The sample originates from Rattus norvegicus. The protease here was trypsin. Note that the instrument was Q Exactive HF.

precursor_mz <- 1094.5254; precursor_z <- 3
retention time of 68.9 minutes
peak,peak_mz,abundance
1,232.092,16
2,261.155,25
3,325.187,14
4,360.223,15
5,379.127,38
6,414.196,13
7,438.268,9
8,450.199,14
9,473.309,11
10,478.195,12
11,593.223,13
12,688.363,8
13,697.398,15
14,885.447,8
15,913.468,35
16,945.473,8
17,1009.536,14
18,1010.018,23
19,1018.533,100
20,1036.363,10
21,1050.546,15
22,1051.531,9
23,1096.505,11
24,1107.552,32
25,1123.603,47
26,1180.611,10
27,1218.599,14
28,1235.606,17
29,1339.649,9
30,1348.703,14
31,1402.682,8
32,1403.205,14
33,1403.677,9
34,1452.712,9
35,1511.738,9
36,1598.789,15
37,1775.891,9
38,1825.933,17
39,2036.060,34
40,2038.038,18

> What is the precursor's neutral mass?
Using (m/z − 1.00728) × 3, the mass is 3280.554 Da.

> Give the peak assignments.
b3 at 232.092, y2 at 261.155, int. NPL at 325.187, y3 at 360.223, b4 at 379.127, b5-CH4SO at 414.196, int. PIGGL at 438.268, a5 at 450.199, y4 at 473.309, b5 at 478.195, b6 at 593.223, y6 at 697.398, y8 at 913.468, y19-H2O²⁺ at 1009.536, y19-NH3²⁺ at 1010.018, y19²⁺ at 1018.533, b9 at 1036.363, y9 at 1050.546, y10 at 1107.552, y21²⁺ at 1123.603, y22²⁺ at 1180.611, y11-NH3 at 1218.599, y11 at 1235.606, y12 at 1348.703, y25²⁺ at 1402.682, y13 at 1511.738, y14 at 1598.789, y17 at 1825.933, y19 at 2036.060

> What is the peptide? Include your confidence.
{"SSGM(+15.99)VDC(+125.05)TNPLPIGGLSYIQGHTDSHLVNK": "99%"}

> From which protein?
Medium-chain acyl-CoA ligase ACSF2, mitochondrial (Acsf2, Q499N5), residues 43 to 72 (not unique: other genes encoding it, 1).

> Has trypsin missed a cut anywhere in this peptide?
No.